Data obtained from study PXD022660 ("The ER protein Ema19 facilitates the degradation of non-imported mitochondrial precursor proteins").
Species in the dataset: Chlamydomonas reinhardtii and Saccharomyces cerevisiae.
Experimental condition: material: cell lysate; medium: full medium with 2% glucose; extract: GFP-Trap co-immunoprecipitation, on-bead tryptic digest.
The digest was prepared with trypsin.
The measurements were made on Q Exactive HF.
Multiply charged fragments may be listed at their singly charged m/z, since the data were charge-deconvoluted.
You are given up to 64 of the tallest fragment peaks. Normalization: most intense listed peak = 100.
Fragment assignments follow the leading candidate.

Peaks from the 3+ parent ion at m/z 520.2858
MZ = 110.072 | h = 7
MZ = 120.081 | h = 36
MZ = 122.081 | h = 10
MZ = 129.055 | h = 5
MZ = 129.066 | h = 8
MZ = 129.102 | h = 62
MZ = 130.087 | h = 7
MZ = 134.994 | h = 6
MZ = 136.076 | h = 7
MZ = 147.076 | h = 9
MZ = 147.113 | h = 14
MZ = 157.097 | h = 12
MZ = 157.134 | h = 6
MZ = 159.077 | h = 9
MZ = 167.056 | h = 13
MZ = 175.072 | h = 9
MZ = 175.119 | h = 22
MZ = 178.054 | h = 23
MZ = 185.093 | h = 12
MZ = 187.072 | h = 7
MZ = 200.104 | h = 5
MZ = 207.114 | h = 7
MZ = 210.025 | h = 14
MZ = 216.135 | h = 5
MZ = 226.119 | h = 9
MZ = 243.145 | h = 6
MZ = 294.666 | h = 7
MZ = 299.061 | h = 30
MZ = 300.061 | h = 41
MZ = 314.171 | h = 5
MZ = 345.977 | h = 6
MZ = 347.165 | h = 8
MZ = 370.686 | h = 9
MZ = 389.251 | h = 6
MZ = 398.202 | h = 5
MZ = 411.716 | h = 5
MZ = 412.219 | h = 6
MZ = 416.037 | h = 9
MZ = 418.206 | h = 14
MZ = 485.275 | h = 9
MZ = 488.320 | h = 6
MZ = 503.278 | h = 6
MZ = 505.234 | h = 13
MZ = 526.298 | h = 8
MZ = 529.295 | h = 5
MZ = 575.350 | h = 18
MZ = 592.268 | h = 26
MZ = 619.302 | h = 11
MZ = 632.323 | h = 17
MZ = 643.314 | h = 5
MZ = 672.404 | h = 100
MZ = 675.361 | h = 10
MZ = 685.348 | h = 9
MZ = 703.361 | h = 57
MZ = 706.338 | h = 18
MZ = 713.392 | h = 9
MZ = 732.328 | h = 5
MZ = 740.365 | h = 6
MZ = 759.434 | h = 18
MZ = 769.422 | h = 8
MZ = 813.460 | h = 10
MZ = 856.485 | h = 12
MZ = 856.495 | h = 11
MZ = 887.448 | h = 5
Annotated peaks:
ion	m/z
y1 +K	147.113
y3 +NK	389.251
y4 +V	488.320
y5 +S	575.350
y6 +P	672.404
y7 +S	759.434
y8 +P	856.485
b2 +SS	175.072
b5 +SKI	503.278
b6 +E	632.323
b7 +A	703.361
b9 +PS	887.448
y1-H2O	129.102
y1-NH3	130.087
b5-H2O	485.275
b7-H2O	685.348
a2	147.076
internal-IEA	314.171
internal-PSVN	398.202
internal-PSVNK	526.298
Plausible peptides:
#1 SSSKIEAPSPSVNKK - high
Modified residues: none; Molecular formula: C66H115N19O24; Calculated monoisotopic mass: 1557.8362 Da; Share of listed intensity explained: 43%; Backbone bonds with an ion: 10 of 14; Protein match: Nucleolar protein NET1 (NET1, P47035); Position in protein: 1024-1038; Residues the ladder does not order: S3-I5, N13-K14